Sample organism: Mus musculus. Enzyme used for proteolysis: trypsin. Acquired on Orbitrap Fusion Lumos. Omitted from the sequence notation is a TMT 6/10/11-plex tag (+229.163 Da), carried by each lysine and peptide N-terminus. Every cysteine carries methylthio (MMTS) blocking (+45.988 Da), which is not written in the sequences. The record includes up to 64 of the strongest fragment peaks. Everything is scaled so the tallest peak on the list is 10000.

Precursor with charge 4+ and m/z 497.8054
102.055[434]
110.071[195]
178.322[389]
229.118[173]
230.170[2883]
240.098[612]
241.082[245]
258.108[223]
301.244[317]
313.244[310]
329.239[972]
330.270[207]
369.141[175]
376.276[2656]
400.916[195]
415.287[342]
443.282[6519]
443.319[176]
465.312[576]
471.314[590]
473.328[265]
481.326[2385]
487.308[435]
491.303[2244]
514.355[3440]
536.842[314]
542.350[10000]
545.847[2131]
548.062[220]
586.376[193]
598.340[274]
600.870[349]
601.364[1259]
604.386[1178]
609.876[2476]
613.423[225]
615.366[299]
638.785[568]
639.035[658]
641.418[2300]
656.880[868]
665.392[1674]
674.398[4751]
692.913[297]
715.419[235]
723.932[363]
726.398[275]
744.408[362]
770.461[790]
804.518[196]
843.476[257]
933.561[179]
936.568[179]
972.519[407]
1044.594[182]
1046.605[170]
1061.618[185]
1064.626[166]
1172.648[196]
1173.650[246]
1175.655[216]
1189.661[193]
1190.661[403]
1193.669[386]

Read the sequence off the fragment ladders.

With a charge of 4+, the precursor at m/z 497.8054 amounts to 1987.192 Da as a neutral molecule.

y series, read from the C-terminus, starting from water plus a proton (19.018):
y1 376.276: +357.258 = K(+229.16)
y2 491.303: +115.027 = D
y3 604.386: +113.083 = L/I
From the last y ion to the intact peptide (MH+): 1383.81 = a stretch that the mass alone does not identify

We read the b series from the N-terminus, starting from a proton (1.007):
b1 329.239: +328.232 = V with the terminal +229.16
b2 443.282: +114.043 = N
b3 542.350: +99.068 = V
b4 641.418: +99.068 = V
b5 770.461: +129.043 = E

Across the two ladders, b 770.461 to the complement of y 604.386: 614.36 = a stretch that the mass alone does not identify

So far the sequence reads VNVVE{614.36}LDK, with masses in place of the unread parts. L is written for L/I.

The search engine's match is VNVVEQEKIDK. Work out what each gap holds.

- QEK(tmt): calculated 614.359, observed 614.36
Whole peptide: calculated 1987.192 Da, measured 1987.192.

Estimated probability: 99%
Interpreted peaks: 102.055 E immonium, 229.118 int. VE, 230.170 intact tag, 240.098 int. EQ-18, 258.108 int. EQ, 301.244 a1, 329.239 b1, 376.276 y1, 415.287 a2, 443.282 b2, 481.326 y4(2+), 487.308 int. EK, 491.303 y2, 514.355 a3, 536.842 y5-18(2+), 542.350 b3, 545.847 y5(2+), 586.376 y3-18, 600.870 y6-18(2+), 601.364 y6-17(2+), 604.386 y3, 609.876 y6(2+), 613.423 a4, 615.366 int. QEK, 641.418 b4, 665.392 y7-18(2+), 674.398 y7(2+), 692.913 b8(2+), 715.419 y8-17(2+), 723.932 y8(2+), 744.408 int. EQEK, 770.461 b5